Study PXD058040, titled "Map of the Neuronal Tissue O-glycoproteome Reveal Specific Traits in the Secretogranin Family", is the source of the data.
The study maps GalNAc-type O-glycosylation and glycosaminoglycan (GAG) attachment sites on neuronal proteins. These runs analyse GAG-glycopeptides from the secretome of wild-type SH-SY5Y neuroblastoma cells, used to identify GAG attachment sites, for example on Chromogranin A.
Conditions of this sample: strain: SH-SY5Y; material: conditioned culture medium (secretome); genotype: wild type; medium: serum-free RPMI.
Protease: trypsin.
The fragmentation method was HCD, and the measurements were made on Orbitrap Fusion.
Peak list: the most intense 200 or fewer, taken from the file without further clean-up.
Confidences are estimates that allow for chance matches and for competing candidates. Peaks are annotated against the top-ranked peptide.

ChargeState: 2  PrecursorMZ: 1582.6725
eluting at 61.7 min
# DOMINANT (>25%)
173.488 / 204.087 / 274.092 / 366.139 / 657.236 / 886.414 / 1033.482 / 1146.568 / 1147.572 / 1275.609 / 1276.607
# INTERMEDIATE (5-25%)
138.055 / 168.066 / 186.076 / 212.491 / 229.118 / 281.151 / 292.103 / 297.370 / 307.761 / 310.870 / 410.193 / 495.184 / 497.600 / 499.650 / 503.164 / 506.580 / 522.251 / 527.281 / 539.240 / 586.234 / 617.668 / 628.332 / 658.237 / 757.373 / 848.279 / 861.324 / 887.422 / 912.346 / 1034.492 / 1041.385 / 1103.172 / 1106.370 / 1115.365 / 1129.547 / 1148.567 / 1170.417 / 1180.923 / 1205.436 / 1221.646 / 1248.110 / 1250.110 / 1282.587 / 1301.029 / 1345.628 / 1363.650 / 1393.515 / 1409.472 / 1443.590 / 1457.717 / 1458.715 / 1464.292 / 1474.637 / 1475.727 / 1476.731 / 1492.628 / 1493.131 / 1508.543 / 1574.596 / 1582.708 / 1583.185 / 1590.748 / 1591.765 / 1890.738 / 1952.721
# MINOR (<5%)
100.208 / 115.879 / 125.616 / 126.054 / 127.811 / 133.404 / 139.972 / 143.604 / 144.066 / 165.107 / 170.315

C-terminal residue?
That is tyrosine (Y).

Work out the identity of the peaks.
y2 281.151, y3 410.193, y4 539.240, y7 912.346, y8 1041.385, y9 1170.417, y13 1574.596, b6 527.281, b7 628.332, b8 757.373, b9 886.414, b10 1033.482, b11 1146.568, b12 1275.609, b14 1475.727, b15 1590.748, b14-H2O 1457.717, int(DEEE) 503.164, b9 13C 887.422, b10 13C 1034.492, b11 13C 1147.572, b11 13C2 1148.567, b12 13C 1276.607, b14-H2O 13C 1458.715, b14 13C 1476.731

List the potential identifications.
1. GLLGDATEEFIESLDSTTDEEEDEEEVY: 99%

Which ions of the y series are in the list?
y2, y3, y4, y7, y8, y9 and y13.

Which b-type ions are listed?
b6, b7, b8, b9, b10, b11, b12, b14 and b15.

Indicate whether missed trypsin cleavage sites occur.
Missed sites: 0.